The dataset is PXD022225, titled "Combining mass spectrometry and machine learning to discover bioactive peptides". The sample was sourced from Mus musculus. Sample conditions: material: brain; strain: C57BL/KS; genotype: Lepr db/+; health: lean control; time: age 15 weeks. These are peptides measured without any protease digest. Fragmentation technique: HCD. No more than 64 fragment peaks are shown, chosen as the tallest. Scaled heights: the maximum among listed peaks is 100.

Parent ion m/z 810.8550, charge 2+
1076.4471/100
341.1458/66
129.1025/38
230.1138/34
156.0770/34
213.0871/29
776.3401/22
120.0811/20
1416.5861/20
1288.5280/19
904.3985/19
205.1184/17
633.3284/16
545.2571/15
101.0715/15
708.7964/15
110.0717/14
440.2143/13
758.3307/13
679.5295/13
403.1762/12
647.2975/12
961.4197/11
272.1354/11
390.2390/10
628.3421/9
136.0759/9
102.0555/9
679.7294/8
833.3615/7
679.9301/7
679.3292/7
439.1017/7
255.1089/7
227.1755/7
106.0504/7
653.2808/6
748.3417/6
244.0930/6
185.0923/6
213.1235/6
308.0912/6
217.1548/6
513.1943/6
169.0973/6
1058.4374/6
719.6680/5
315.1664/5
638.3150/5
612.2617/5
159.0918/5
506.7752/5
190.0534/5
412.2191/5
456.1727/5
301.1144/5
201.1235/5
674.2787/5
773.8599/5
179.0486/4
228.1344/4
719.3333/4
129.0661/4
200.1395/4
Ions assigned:
101.0715	imm(Q)
102.0555	imm(E)
106.0504	y1
120.0811	imm(F)
129.0661	int(GA)
185.0923	int(DP-CO)
200.1395	int(QV-CO)
205.1184	y2
213.0871	int(DP)
228.1344	int(QV)
244.0930	int(DQ)
255.1089	b2-NH3
272.1354	b2
301.1144	int(GAGD)
315.1664	y3-H2O
341.1458	int(PDQ)
403.1762	b3
440.2143	int(PDQV)
456.1727	int(DPDQ)
545.2571	y5
647.2975	b5
708.7964	b13^2+
748.3417	a6
758.3307	b14^2+
776.3401	b6
833.3615	b7
904.3985	b8
961.4197	b9
1058.4374	b10-H2O
1076.4471	b10
1288.5280	b12
1416.5861	b13
Best hit: DRMPFEGAGDPDQVS [firm, 99%]
Mass error: +4.2 ppm
Intensity explained: 62%
Organism: Mus musculus
Neutral mass: 1619.695 Da
Order not fixed by the main ion series: D1-R2, P4-F5, P11-D12